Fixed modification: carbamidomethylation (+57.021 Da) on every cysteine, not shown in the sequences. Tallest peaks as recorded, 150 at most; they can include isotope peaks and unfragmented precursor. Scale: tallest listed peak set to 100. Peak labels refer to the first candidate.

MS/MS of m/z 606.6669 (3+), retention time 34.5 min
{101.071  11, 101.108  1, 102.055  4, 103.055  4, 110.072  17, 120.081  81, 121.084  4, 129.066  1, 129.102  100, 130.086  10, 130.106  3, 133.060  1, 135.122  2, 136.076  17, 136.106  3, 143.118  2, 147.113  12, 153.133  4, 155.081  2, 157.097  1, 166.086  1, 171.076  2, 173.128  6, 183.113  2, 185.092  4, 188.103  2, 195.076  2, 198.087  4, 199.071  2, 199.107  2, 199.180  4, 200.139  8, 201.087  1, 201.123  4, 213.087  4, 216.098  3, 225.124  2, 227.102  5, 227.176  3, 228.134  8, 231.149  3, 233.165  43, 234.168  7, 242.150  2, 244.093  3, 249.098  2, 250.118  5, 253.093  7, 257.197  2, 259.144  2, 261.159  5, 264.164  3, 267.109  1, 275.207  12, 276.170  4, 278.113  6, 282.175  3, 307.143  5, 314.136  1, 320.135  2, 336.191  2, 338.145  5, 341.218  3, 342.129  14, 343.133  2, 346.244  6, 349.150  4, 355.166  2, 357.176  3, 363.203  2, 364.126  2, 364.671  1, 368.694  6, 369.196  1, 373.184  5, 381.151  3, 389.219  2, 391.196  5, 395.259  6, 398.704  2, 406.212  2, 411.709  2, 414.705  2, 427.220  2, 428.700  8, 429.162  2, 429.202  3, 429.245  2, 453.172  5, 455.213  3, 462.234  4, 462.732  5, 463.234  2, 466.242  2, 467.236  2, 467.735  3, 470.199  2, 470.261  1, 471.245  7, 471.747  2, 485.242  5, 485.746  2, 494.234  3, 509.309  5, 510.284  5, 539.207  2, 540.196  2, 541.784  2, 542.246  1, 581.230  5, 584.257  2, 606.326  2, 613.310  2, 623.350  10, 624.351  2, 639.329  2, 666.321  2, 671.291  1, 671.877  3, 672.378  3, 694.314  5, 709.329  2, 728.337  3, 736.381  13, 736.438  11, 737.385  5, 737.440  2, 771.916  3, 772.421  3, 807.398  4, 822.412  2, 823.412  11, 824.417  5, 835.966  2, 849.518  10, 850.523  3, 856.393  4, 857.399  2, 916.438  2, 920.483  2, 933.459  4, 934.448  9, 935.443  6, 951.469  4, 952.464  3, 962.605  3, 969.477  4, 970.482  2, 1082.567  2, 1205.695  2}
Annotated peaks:
  147.11 y1
  275.21 y2
  346.24 y3
  509.31 y4
  623.35 y5
  736.44 y6
  849.52 y7
  962.61 y8
  1205.70 y10
  671.88 y11^2+
  771.92 y13^2+
  835.97 y14^2+
  276.17 b2
  613.31 b5
  728.34 b6
  364.67 b6^2+
  856.39 b7
  428.70 b7^2+
  969.48 b8
  485.24 b8^2+
  1082.57 b9
  541.78 b9^2+
  129.10 y1-H2O
  130.09 y1-NH3
  257.20 y2-H2O
  259.14 b2-NH3
  951.47 b8-H2O
  320.14 int. AEH-H2O
  338.15 int. AEH
  341.22 int. LLN
  349.15 int. NYA
  357.18 int. DQL
  363.20 int. YAK
  381.15 int. HDQ
  391.20 int. LNY
  453.17 int. AEHD
  462.23 int. LNYA
  466.24 int. KAEH
  470.26 int. DQLL
  494.23 int. HDQL
  101.07 immonium Q
  101.11 immonium K
  102.06 immonium E
  110.07 immonium H
  120.08 immonium F
  136.08 immonium Y
  121.08 immonium F isotope
  130.11 y1-H2O isotope
  429.20 b7^2+ isotope
  463.23 int. LNYA isotope
  485.75 b8^2+ isotope
  624.35 y5 isotope
  672.38 y11^2+ isotope
  737.44 y6 isotope
  772.42 y13^2+ isotope
  850.52 y7 isotope
  857.40 b7 isotope
  952.46 b8-H2O isotope
  970.48 b8 isotope
Candidates, best first:
- FKAEHDQLLLNYAKK, very high
Precursor mass error: -2.6 ppm
Explained intensity: 55%
Cleavages seen: 13 of 14
Protein match: Lamin-B1 (Lmnb1, P14733)
Location: 111-125
Neutral mass: 1816.979 Da
Order not shown by the fragments: A3-E4

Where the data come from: The sample is from Mus musculus. Sample details: fraction: SAX fraction pH 3. enzyme=trypsin. Fragment ions were generated by HCD.